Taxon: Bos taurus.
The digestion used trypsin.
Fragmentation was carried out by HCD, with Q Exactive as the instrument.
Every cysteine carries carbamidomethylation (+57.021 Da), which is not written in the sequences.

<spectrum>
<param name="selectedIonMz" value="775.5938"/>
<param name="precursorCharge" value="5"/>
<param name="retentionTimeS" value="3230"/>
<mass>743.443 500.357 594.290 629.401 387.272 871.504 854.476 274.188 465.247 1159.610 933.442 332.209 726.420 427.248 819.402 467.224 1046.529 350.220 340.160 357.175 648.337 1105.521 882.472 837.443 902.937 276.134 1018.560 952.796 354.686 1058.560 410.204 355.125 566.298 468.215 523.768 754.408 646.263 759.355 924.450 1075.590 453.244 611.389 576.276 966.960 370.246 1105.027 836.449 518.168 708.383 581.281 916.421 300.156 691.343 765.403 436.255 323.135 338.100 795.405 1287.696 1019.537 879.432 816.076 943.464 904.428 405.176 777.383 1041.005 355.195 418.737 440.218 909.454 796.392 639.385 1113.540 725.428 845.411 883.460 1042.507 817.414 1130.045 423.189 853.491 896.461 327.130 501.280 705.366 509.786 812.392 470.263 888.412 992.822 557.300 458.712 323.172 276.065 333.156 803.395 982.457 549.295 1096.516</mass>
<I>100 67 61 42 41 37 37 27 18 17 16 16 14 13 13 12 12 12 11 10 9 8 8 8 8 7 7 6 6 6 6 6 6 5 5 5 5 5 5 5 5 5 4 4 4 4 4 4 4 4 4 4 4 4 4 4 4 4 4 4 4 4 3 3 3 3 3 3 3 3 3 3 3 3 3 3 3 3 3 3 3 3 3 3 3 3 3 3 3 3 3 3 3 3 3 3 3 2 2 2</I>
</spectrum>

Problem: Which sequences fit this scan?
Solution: HLVDEPQNLIKQNCDQFEKLGEYGFQNELIVR
Conf.: secure

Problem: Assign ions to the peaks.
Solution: 274.188 y2 | 387.272 y3 | 500.357 y4 | 629.401 y5 | 743.443 y6 | 871.504 y7 | 436.255 y7^2+ | 1018.560 y8 | 509.786 y8^2+ | 1075.590 y9 | 943.464 y23^3+ | 350.220 b3 | 465.247 b4 | 594.290 b5 | 691.343 b6 | 819.402 b7 | 410.204 b7^2+ | 933.442 b8 | 467.224 b8^2+ | 1046.529 b9 | 523.768 b9^2+ | 1159.610 b10 | 1287.696 b11 | 708.383 b12^2+ | 765.403 b13^2+ | 902.937 b15^2+ | 966.960 b16^2+ | 1105.027 b18^2+ | 817.414 b20^3+ | 879.432 b22^3+ | 952.796 b24^3+ | 370.246 y3-17 | 611.389 y5-18 | 725.428 y6-18 | 726.420 y6-17 | 853.491 y7-18 | 854.476 y7-17 | 427.248 y7-18^2+ | 501.280 y8-17^2+ | 1058.560 y9-17 | 332.209 b3-18 | 576.276 b5-18 | 916.421 b8-17 | 458.712 b8-17^2+ | 1096.516 b18-17^2+ | 566.298 a5 | 276.065 int CD | 276.134 int QF | 300.156 int LGE | 333.156 int GFQ | 340.160 int PQN | 357.175 int NEL | 405.176 int QFE | 453.244 int PQNL | 470.263 int NELI | 518.168 int QNCD | 1105.521 b18^2+ iso1

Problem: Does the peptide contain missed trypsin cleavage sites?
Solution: missed=2; after K11 and K19.

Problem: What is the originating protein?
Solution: Albumin (ALB, B0JYQ0), residues 402 to 433.

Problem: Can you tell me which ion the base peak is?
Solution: m/z 743.443, ion y6, the last 6 residues (NELIVR), charge 1+.